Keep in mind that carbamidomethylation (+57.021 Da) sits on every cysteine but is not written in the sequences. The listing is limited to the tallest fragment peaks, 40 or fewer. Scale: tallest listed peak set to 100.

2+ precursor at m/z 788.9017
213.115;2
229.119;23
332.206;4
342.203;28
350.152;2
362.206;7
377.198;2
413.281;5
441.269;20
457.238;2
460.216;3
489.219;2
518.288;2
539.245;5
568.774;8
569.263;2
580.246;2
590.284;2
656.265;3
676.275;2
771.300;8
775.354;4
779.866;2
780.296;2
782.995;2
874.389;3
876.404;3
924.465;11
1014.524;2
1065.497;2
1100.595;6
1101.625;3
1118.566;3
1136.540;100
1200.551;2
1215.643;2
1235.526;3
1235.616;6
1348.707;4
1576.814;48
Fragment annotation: 362.206 y3, 518.288 y5, 924.465 y8, 1136.540 y10, 568.774 y10++, 1235.616 y11, 1348.707 y12, 229.119 b2, 342.203 b3, 441.269 b4, 1576.814 precursor, 676.275 internal PDFQMG
Best match: VEIVPDFQMGVTNK
Est. probability: 0.90
Share of listed intensity explained: 74%
Bond coverage: 6 of 13
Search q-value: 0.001
Measured neutral mass: 1575.789 Da

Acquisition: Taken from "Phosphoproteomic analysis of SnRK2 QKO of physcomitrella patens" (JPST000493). Recorded for this sample: organism: Physcomitrella patens. Digested with trypsin. The mass spectrometer used for acquisition was TripleTOF 5600.